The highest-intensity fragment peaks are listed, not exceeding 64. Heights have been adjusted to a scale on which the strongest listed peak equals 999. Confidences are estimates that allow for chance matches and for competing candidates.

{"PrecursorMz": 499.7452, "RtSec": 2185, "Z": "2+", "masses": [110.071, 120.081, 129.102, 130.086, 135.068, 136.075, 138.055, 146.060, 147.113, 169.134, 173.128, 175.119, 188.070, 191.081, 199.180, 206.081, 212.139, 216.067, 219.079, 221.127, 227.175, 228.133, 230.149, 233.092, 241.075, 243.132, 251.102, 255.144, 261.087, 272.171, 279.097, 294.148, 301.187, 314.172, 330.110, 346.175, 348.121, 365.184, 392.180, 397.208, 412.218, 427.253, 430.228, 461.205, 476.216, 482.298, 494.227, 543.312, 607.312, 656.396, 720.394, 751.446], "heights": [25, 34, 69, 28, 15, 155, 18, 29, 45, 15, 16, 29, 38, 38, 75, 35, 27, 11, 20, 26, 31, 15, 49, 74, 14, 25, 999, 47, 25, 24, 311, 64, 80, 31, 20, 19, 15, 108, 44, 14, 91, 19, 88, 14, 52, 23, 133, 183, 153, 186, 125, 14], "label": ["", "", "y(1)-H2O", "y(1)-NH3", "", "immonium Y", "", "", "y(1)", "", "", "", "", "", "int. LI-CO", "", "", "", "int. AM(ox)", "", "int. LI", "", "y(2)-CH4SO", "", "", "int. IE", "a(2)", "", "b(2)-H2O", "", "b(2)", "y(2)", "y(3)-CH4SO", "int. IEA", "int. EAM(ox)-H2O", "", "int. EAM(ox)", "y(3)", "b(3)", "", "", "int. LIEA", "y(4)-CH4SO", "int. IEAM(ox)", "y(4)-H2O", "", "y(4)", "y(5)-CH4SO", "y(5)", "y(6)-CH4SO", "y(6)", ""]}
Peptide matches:
  DYLIEAM(ox)K - very high, 99%
Error: -3.2 ppm | Species: Homo sapiens | Precursor neutral mass: 997.476 Da | Order not shown by the fragments: D1-Y2

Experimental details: Source organism: Homo sapiens. Digestion: trypsin. The technique used to fragment the peptides was HCD.